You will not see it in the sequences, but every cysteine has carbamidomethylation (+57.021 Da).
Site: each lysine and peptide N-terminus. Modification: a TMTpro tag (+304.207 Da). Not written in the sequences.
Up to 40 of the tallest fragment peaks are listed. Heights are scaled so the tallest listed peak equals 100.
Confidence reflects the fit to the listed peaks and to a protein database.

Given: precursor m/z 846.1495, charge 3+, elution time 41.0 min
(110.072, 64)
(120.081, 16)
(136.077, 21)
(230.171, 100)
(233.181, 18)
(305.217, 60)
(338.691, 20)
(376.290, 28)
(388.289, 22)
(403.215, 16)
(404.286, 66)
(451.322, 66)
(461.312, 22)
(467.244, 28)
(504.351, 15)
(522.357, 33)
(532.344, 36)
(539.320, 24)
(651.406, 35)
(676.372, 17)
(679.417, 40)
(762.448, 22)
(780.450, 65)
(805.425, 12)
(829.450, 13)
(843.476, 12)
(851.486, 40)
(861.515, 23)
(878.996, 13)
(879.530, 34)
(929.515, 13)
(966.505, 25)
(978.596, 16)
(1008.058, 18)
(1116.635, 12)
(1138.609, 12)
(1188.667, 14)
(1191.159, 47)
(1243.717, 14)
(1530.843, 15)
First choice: VGAFTVVCKDAEEAK
Posterior probability: 99%
PTMs: only the fixed ones
Chemical formula: C94[13C]21H189N21[15N]6O33S
Calculated monoisotopic mass: 2535.4188 Da
Matched intensity: 62%
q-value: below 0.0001
From protein: Aspartate aminotransferase, mitochondrial (Got2, P05202)
Neutral mass: 2535.427 Da
Fragment assignments: 120.081: Imm-F | 305.217: cleaved tag | 376.290: a1 | 404.286: b1 | 451.322: y1 | 461.312: b2 | 504.351: a3 | 522.357: y2 | 532.344: b3 | 651.406: y3 | 679.417: b4 | 762.448: b5-H2O | 780.450: b5 | 829.450: y9 2+ | 843.476: b10 2+ | 851.486: y5 | 861.515: b6-H2O | 878.996: b11 2+ | 879.530: b6 | 929.515: y11 2+ | 966.505: y6 | 978.596: b7 | 1008.058: b13 2+ | 1138.609: b8

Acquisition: Sampled organism(s): Mus musculus. Digestion: trypsin. Instrument: Orbitrap Fusion Lumos.